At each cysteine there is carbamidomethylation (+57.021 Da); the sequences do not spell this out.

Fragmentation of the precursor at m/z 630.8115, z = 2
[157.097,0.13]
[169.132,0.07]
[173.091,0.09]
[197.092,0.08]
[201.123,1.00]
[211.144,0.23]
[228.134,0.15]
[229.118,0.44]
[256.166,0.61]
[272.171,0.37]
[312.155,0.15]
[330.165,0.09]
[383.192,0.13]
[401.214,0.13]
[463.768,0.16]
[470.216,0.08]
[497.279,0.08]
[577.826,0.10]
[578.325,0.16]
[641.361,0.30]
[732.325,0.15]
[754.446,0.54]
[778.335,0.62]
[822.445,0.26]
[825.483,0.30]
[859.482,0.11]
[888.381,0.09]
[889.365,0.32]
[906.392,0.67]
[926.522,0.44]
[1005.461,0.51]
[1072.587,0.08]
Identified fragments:
ion	m/z
y7	906.392
y6	778.335
b3	256.166
y8	1005.461
y2	272.171
y7-NH3	889.365
y3	401.214
b2	157.097
y7-H2O	888.381
ID: VGVVQFS(+27.99)DEPR
Est. probability: 85%
Lower-ranked matches: none in contention
Monoisotopic mass: 1259.6146 Da
Mass error: -4.9 ppm
Bond coverage: 6 of 10
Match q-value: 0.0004
Protein: Collagen alpha-3(VI) chain (COL6A3, P12111)

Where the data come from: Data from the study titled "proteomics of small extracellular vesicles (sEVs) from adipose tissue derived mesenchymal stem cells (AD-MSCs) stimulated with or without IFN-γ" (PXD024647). Derived from Homo sapiens. Conditions of this sample: strain: adipose tissue-derived mesenchymal stem cells (passage 4); material: small extracellular vesicles from culture supernatant; treatment: none (control); medium: serum-free advanced DMEM with GlutaMAX; time: 48 h conditioning; extract: ultracentrifugation-enriched small extracellular vesicles, tryptic digest. Proteins were cut into peptides with trypsin. The data come from Q Exactive HF.